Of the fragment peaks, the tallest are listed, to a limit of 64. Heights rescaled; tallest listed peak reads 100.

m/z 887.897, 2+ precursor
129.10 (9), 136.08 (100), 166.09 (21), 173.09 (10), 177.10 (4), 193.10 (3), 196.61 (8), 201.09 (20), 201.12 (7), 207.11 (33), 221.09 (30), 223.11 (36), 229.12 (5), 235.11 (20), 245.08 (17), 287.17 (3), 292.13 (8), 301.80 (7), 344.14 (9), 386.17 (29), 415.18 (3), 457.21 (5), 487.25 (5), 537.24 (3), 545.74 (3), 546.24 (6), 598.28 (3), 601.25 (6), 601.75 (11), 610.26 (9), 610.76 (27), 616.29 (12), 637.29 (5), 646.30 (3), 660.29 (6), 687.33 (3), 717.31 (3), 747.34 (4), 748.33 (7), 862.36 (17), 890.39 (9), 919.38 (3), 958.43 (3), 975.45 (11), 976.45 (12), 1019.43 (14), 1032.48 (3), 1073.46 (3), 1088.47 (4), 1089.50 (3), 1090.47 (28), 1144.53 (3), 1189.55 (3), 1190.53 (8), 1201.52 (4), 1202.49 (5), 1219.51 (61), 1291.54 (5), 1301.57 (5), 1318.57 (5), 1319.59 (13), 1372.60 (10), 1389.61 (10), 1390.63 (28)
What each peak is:
Y immonium	136.08
y1	166.09
a2	173.09
internal-YG-CO	193.10
b2	201.09
internal-DL-CO	201.12
internal-AY-CO	207.11
internal-YG	221.09
y2	223.11
internal-DL	229.12
internal-AY	235.11
internal-DE	245.08
internal-TGK	287.17
internal-AYG	292.13
internal-DLD	344.14
y3	386.17
internal-DEVA	415.18
y4	457.21
b5	487.25
b10^2	545.74
b6-H2O	598.28
b11-H2O^2	601.25
b11-NH3^2	601.75
b11^2	610.26
b6	616.29
b7	747.34
b8	862.36
b9-NH3	958.43
b9	975.45
b9 13C	976.45
b10-NH3	1073.46
b10	1090.47
b11-H2O	1201.52
b11-NH3	1202.49
b11	1219.51
b12-NH3	1301.57
b12	1318.57
b13-NH3	1372.60
b13	1389.61
Hits: {"AETGKEMDLDEVAYGF": 0.99}
Bond coverage: 12 of 15
Organism: Sordaria macrospora

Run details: The sample originates from Sordaria macrospora. Sample conditions: strain: R19027 (wild type); genotype: wild type; genome: PRJNA391581; material: mycelium; time: 7 days; medium: BMM liquid medium; method: trypsin digestion, pH 8. Proteins were cut into peptides with trypsin.